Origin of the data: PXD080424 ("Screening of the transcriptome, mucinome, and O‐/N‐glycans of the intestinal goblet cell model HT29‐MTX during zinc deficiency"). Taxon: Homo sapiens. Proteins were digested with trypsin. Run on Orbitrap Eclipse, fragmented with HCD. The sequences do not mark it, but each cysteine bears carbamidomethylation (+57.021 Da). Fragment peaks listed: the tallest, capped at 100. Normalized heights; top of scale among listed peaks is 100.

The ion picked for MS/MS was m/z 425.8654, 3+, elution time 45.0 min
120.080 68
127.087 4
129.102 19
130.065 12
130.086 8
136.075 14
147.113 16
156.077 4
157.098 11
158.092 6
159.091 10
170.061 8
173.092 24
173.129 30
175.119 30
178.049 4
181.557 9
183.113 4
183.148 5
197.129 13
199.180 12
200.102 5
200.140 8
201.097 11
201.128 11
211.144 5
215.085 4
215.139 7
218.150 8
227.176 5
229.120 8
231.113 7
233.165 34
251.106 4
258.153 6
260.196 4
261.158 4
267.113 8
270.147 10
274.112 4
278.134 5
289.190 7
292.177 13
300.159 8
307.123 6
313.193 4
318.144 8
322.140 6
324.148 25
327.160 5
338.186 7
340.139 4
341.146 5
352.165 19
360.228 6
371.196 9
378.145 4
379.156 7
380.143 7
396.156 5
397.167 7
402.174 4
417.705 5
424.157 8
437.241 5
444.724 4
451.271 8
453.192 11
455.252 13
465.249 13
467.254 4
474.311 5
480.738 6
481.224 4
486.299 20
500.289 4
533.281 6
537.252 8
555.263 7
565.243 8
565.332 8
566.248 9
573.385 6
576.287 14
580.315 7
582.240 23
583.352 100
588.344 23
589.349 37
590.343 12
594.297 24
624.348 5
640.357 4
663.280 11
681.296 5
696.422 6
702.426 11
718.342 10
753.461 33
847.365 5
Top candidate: QQEATAEQENK (0.55); something else (0.45)
Observed mass: 1274.574 Da
Marked peaks:
| m/z | ion |
|---|---|
| 324.148 | y5++ |
| 129.102 | y1-H2O |
| 147.113 | y1 |
| 718.342 | y6 |
| 130.086 | y1-NH3 |
| 261.158 | y2 |